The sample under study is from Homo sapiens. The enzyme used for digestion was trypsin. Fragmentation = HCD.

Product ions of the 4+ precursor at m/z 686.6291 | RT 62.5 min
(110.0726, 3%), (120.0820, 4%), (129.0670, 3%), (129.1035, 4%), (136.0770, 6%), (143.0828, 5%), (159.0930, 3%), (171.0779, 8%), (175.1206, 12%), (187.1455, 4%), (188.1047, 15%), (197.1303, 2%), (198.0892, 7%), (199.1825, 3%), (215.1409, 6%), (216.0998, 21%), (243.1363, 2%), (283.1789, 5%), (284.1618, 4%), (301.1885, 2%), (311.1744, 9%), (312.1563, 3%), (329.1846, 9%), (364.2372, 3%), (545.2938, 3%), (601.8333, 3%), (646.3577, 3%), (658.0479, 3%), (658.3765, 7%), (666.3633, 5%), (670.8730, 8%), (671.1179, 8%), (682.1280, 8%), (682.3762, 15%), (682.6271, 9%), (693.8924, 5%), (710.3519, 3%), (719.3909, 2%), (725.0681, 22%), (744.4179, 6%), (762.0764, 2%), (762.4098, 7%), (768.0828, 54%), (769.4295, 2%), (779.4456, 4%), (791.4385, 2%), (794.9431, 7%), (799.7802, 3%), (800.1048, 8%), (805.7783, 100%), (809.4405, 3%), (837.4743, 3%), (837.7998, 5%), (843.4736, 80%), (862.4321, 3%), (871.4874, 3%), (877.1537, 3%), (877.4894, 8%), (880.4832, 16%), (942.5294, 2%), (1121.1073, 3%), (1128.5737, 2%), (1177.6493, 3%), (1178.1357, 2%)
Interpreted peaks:
y1: 175.1206
y6: 646.3577
y8: 862.4321
y10^2+: 545.2938
y11^2+: 601.8333
y12^2+: 658.3765
y13^2+: 693.8924
y14^2+: 744.4179
y15^2+: 794.9431
y18^3+: 658.0479
y20^3+: 725.0681
y21^3+: 768.0828
y22^3+: 805.7783
y23^3+: 843.4736
y24^3+: 877.1537
b2: 216.0998
b3: 329.1846
b22^3+: 799.7802
b2-H2O: 198.0892
b3-H2O: 311.1744
b3-NH3: 312.1563
a2: 188.1047
a3: 301.1885
prec-H2O^4+: 682.1280
prec-NH3^4+: 682.3762
TL-CO internal: 187.1455
TL-H2O internal: 197.1303
TL internal: 215.1409
LE internal: 243.1363
prec-NH3^4+ 13C: 682.6271
y24^3+ 13C: 877.4894
Candidate: NTLLENSQRVTTALLARSEISVGDR
Estimated probability: 0.99
Modifications: none; Intensity explained: 75%; Protein match: Spermatogenesis-associated protein 20 (SPATA20, Q8TB22); Location: 210-234; Neutral mass: 2742.487 Da